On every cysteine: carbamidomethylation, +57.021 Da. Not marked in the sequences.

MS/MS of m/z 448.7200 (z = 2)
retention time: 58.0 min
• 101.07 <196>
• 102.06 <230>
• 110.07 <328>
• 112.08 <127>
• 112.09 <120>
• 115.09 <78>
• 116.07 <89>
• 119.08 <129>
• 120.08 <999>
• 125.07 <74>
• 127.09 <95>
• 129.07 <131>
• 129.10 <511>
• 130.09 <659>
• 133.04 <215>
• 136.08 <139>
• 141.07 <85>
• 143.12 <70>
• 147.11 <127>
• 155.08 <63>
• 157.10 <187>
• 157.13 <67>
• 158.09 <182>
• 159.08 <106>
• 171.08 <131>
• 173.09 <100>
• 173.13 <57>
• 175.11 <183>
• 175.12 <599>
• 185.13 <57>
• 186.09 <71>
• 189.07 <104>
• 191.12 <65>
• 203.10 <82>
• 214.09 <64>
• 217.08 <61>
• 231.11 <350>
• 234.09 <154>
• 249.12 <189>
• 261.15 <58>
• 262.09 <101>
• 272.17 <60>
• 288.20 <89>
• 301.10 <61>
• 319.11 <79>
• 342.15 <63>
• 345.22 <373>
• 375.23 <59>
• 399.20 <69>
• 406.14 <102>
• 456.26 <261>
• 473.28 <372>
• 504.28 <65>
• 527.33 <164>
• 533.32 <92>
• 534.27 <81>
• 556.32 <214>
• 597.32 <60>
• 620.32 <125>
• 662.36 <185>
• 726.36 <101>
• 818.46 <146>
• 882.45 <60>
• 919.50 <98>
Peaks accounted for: immonium Q at 101.07; a(1) at 102.06; immonium R-NH3 at 112.09; immonium F at 120.08; y(1)-NH3 at 158.09; y(1) at 175.12; a(2) at 249.12; y(2) at 288.20; y(3) at 345.22; b(3)-H2O at 406.14; y(4)-NH3 at 456.26; y(4) at 473.28; y(5)-CH4SO at 556.32; y(5) at 620.32
Peptide: EFM(+15.99)QGLR, secure, 99%
PTMs: oxidation on M3; Elemental formula: C38H61N11O12S; Mass error: +3.6 ppm; Bond coverage: 5 of 6; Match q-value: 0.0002; Source protein: Acetylornithine aminotransferase 2 (argD2, Q7WDN7); Organism: Bordetella bronchiseptica; Precursor neutral mass: 895.425 Da; Residues whose order the peaks leave open: E1-F2

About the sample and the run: This one is from Bordetella bronchiseptica. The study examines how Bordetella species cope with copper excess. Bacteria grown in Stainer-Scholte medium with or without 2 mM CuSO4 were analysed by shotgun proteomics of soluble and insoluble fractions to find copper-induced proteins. The protein sample was treated with trypsin for digestion. Acquisition instrument: Q Exactive.